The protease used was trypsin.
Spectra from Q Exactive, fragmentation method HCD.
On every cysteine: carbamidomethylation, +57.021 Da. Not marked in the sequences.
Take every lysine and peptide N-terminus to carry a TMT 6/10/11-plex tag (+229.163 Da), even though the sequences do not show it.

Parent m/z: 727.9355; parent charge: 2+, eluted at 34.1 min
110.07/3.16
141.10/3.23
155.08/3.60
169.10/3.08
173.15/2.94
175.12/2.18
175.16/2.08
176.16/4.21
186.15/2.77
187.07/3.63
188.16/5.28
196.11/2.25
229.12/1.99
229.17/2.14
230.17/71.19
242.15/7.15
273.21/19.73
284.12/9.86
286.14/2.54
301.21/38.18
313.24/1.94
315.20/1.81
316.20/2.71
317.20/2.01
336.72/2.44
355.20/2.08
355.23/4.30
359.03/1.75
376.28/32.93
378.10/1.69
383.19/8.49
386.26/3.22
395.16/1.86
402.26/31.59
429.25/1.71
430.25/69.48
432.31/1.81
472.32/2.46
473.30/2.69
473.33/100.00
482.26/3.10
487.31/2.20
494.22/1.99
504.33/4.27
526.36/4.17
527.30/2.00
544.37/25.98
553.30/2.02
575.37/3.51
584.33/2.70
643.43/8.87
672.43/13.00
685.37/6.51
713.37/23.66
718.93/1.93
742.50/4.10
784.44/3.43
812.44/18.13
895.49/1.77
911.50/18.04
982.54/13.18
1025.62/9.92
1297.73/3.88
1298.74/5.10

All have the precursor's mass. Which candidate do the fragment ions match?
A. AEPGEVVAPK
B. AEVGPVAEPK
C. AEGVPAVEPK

A (AEPGEVVAPK).

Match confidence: secure
Assignments: 376.28 (y1); 473.33 (y2); 544.37 (y3); 643.43 (y4); 742.50 (y5); 1025.62 (y8); 301.21 (b1); 430.25 (b2); 527.30 (b3); 584.33 (b4); 713.37 (b5); 812.44 (b6); 911.50 (b7); 982.54 (b8); 526.36 (y3-H2O); 273.21 (a1); 402.26 (a2); 685.37 (a5); 784.44 (a6); 718.93 (precursor-H2O++); 141.10 (int. AP-CO); 155.08 (int. PG); 169.10 (int. AP); 187.07 (int. GE); 229.12 (int. EV); 284.12 (int. EPG); 286.14 (int. GEV); 383.19 (int. PGEV); 482.26 (int. PGEVV); 553.30 (int. PGEVVA); 230.17 (tag ion)